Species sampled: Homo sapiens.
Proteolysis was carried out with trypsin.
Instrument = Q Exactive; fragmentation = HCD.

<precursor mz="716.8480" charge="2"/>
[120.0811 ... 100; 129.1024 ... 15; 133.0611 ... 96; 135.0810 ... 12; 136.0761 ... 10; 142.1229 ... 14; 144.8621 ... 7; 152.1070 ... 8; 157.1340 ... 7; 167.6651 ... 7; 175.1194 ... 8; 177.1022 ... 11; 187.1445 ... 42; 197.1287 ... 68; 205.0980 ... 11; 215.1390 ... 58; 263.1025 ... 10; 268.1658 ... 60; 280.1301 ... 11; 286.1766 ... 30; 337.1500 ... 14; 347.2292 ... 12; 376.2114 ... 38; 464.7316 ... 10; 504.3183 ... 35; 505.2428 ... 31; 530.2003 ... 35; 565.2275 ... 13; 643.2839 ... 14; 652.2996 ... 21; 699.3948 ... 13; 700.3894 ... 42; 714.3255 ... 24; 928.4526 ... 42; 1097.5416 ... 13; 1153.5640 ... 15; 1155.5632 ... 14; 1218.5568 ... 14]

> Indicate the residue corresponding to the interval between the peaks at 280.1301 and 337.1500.
The spacing of 57.0199 matches glycine (G), whose residue mass is 57.0215.

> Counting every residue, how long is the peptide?
Peptide length = 13 residues.

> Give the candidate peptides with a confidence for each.
LTALDYHNPAGFN, probability 0.99

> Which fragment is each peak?
mz,ion
120.0811,imm F
133.0611,y1
136.0761,imm Y
177.1022,GF-CO internal
187.1445,a2
197.1287,b2-H2O
205.0980,GF internal
215.1390,b2
263.1025,y2-NH3
268.1658,b3-H2O
280.1301,y2
286.1766,b3
337.1500,y3
464.7316,b8^2+
505.2428,y5
530.2003,DYHN internal
928.4526,b8
1153.5640,b11
1218.5568,y11

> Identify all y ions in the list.
y1, y2, y3, y5 and y11.

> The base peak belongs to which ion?
m/z 120.0811 represents imm F, namely the immonium ion of phenylalanine.

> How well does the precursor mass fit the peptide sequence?
theoretical_mz=716.8464; error=+2.2 ppm.

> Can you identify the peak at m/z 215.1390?
Peak at m/z 215.1390, assigned b2: the first 2 residues (LT), charge 1+.